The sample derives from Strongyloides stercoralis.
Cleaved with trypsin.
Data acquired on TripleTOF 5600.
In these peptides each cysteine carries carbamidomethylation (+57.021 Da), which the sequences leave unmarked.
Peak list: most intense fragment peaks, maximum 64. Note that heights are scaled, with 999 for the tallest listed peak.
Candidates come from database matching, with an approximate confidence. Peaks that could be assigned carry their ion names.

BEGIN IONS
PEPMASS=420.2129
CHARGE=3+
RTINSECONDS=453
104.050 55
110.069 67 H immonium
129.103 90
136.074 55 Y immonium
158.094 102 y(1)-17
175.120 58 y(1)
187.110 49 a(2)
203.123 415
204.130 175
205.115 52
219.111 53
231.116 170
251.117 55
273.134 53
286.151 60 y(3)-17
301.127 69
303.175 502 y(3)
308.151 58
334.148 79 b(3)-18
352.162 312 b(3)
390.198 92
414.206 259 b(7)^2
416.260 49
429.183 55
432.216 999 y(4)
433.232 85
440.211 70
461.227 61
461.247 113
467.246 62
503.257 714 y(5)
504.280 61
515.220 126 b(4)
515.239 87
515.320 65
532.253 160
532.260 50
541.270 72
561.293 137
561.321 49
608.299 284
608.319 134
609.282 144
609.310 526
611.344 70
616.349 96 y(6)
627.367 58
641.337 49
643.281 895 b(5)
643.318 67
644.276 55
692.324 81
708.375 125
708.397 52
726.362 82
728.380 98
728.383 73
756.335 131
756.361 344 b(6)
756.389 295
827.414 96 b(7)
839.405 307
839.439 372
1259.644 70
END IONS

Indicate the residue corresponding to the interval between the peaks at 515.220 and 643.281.
Between the peaks lies a gap of 128.061, matching glutamine (Q), for which the residue mass is 128.059.

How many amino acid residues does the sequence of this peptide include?
Its length is 11 residues.

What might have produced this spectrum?
  DVHYQLAEGAR	confident

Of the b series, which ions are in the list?
b3, b4, b5, b6 and b7.

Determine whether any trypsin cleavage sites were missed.
There are none.

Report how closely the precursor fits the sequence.
The error is +5.3 ppm relative to the theoretical m/z of 420.2107.